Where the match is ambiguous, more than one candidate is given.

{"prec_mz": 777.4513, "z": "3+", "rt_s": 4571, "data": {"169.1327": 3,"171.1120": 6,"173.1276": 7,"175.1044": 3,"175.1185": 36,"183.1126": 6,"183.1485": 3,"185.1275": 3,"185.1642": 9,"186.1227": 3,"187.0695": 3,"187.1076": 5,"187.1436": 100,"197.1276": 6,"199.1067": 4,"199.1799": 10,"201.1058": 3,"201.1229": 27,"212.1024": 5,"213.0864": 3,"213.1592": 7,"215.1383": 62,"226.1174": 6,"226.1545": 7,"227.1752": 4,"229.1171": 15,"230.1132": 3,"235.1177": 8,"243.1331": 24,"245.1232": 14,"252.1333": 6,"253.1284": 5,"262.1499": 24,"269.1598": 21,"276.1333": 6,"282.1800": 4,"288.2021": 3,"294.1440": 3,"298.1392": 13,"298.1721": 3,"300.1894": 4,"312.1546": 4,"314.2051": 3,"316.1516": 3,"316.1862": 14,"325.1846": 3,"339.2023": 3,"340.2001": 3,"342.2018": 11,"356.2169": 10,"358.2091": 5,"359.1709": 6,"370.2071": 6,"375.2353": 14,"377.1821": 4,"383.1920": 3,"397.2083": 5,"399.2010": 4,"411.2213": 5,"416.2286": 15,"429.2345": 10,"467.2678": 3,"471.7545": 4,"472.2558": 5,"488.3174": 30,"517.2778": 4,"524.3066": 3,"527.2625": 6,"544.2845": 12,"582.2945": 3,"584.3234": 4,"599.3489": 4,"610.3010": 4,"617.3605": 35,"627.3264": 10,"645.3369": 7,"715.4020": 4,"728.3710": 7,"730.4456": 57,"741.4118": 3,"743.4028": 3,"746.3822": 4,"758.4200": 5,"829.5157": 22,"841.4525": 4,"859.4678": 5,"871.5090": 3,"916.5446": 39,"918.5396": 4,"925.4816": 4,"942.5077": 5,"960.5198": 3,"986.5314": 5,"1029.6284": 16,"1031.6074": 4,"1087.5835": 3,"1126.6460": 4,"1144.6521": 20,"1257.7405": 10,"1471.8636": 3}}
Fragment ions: nothing assigned
Call: unknown
Observed mass: 2329.332 Da

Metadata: Digest: trypsin. Fragmentation method: HCD.